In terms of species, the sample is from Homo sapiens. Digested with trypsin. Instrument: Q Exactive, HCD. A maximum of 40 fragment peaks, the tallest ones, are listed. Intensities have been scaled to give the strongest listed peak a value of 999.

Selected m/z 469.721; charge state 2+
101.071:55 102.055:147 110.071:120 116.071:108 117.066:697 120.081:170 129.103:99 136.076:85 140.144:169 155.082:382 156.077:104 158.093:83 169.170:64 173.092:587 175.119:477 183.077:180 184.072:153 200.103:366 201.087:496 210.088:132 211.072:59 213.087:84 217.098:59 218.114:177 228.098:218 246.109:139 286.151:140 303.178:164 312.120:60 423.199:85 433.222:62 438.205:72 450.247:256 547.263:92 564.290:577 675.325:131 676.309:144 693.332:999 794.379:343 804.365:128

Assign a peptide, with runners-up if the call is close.
1. (cam)-STENFQR (high, 85%)

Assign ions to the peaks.
101.07 = immonium Q, 102.06 = immonium E, 117.07 = a1, 120.08 = immonium F, 158.09 = y1-NH3, 175.12 = y1, 218.11 = a2, 228.10 = b2-H2O, 246.11 = b2, 286.15 = y2-NH3, 303.18 = y2, 433.22 = y3-NH3, 450.25 = y3, 547.26 = y4-NH3, 564.29 = y4, 675.33 = y5-H2O, 676.31 = y5-NH3, 693.33 = y5, 794.38 = y6

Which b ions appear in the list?
b2.

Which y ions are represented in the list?
y1, y2, y3, y4, y5 and y6.

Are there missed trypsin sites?
Zero.

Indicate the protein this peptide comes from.
Alpha-2-macroglobulin-like protein 1 (A2ML1, A8K2U0), residues 1268 to 1274.